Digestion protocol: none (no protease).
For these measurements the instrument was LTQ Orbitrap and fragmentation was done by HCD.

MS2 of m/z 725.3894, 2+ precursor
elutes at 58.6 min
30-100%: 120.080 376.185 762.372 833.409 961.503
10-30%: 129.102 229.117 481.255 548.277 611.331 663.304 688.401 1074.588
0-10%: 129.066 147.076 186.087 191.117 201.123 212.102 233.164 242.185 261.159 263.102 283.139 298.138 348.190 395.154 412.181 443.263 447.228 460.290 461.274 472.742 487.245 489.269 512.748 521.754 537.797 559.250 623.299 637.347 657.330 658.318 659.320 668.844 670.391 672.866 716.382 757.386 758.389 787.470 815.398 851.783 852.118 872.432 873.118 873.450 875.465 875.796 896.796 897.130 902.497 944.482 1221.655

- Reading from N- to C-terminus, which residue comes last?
  Serine (S)

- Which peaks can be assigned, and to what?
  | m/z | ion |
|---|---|
| 447.23 | y4 |
| 548.28 | y5 +T |
| 663.30 | y6 +D |
| 762.37 | y7 +V |
| 833.41 | y8 +A |
| 961.50 | y9 +K |
| 481.26 | y9++ |
| 1074.59 | y10 +L |
| 537.80 | y10++ |
| 1221.66 | y11 +F |
| 611.33 | y11++ |
| 668.84 | y12++ +D |
| 229.12 | b2 +LD |
| 376.19 | b3 +F |
| 489.27 | b4 +L |
| 688.40 | b6 +KA |
| 787.47 | b7 +V |
| 902.50 | b8 +D |
| 637.35 | b11++ +TNR |
| 672.87 | b12++ +A |
| 815.40 | y8-H2O |
| 944.48 | y9-NH3 |
| 472.74 | y9-NH3++ |
| 670.39 | b6-H2O |
| 201.12 | a2 |
| 348.19 | a3 |
| 461.27 | a4 |
| 716.38 | p-H2O++ |
| 233.16 | int FL-CO |
| 242.19 | int LK |
| 261.16 | int FL |
| 263.10 | int DF |
| 460.29 | int FLKA |
| 120.08 | Imm-F |

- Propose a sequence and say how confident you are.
  LDFLKAVDTNRAS, firm, 99%
Likely also present: NPAEFVVNTSNAGAG, 2+, precursor 724.34. Ions: y2 147.08, b2 212.10, b3 283.14, b4 412.18, b5 559.25, b6 658.32, b7 757.39